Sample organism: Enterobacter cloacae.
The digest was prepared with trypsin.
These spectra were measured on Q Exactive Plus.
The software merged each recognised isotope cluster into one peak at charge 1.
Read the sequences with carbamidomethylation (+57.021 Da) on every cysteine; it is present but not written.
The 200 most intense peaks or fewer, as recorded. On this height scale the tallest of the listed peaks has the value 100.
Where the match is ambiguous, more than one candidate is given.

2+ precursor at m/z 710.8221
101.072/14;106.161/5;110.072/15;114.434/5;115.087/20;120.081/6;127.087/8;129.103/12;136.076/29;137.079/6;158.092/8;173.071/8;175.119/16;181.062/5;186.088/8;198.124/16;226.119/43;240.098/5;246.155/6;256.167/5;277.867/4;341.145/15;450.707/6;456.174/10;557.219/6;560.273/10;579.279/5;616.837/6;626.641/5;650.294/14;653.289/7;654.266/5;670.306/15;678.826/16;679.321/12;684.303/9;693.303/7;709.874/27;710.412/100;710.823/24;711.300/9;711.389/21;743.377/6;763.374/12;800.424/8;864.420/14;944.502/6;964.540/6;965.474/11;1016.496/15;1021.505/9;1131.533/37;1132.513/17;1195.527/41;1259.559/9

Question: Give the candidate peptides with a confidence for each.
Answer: PQDDTTLQM[Oxidation]AER (confident, 99%)

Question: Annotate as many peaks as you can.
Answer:
175.119,y1
650.294,y5
763.374,y6
864.420,y7
965.474,y8
1195.527,y10
226.119,b2
341.145,b3
456.174,b4
557.219,b5
158.092,y1-NH3
800.424,y7-CH4SO
1016.496,y9-CH4SO
1131.533,y10-CH4SO
653.289,y11-H2O²⁺
198.124,a2
678.826,p-CH4SO²⁺
710.823,p²⁺
101.072,immonium Q

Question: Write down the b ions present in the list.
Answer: b2, b3, b4 and b5.